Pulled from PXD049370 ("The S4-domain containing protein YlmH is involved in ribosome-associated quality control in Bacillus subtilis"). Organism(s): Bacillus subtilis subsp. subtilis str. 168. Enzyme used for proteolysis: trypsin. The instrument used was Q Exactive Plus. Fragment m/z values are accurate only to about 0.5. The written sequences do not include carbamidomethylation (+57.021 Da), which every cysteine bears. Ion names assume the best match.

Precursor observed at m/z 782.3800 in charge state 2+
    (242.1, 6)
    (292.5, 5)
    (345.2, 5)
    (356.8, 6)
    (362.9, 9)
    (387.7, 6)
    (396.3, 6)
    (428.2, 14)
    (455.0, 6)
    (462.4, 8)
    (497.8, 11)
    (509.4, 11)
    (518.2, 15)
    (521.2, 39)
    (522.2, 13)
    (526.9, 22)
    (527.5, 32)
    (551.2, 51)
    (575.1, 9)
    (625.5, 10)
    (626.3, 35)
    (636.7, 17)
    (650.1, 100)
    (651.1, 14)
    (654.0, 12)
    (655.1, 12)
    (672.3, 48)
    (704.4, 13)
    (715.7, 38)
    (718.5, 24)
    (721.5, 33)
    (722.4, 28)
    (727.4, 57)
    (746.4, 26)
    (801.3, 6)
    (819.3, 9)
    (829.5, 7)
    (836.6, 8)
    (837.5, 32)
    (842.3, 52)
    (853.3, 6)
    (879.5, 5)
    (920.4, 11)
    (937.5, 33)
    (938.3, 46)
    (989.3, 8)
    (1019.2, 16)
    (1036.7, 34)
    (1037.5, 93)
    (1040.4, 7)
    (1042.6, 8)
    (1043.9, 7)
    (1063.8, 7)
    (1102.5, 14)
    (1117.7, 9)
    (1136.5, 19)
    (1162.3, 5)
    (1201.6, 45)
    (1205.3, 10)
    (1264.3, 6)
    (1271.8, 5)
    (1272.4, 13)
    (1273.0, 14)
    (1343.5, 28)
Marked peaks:
462.4,y5
625.5,y6
837.5,y8
938.3,y9
1037.5,y10
1136.5,y11
428.2,b5
527.5,b6
626.3,b7
727.4,b8
842.3,b9
1102.5,b11
1201.6,b12
1272.4,b13
1343.5,b14
345.2,y4-H2O
704.4,y7-H2O
819.3,y8-H2O
920.4,y9-H2O
509.4,b6-H2O
Interpretation: AGGEIVVTDPYVAASD
ID confidence: 99%
Precursor mass error: -0.6 ppm | Intensity explained: 42% | Cleavages seen: 10 of 15 | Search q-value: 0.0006 | Protein: Methyl-accepting chemotaxis protein McpB (mcpB, P39215) | Position in protein: 147-162 | Measured neutral mass: 1562.745 Da | Residues whose order the peaks leave open: A1-I5, S15-D16